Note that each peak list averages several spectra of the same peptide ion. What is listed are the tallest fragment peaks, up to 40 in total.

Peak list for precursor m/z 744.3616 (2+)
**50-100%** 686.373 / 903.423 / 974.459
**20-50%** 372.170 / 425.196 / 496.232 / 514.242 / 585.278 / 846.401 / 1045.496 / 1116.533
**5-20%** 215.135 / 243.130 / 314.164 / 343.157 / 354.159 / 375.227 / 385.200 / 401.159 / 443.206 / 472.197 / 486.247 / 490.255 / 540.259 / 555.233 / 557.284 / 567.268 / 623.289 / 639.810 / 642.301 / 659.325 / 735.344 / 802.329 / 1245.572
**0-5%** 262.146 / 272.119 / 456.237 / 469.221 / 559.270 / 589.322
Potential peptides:
1. ELEAAAGC[Carbamidomethyl]PVDLSR (0.99)
Chemical formula: C61H102N18O23S
Calculated monoisotopic mass: 1486.7086 Da
Matched intensity: 92%
Bonds covered: 11 of 13
Explained peaks: a2 215.135; b2 243.130; y2 262.146; internal-EAA 272.119; internal-LEA 314.164; internal-EAAA 343.157; b3-H2O 354.159; b3 372.170; y3 375.227; internal-LEAA 385.200; b4-H2O 425.196; b4 443.206; a5 486.247; y4 490.255; b5-H2O 496.232; b5 514.242; a6 557.284; b6-H2O 567.268; b6 585.278; y5 589.322; y12++ 623.289; b7 642.301; y6 686.373; precursor-H2O++ 735.344; b8 802.329; y7 846.401; y8 903.423; y9 974.459; y10 1045.496; y11 1116.533; y12 1245.572

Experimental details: Source organism: Zea mays. Peptide fragmentation: CID.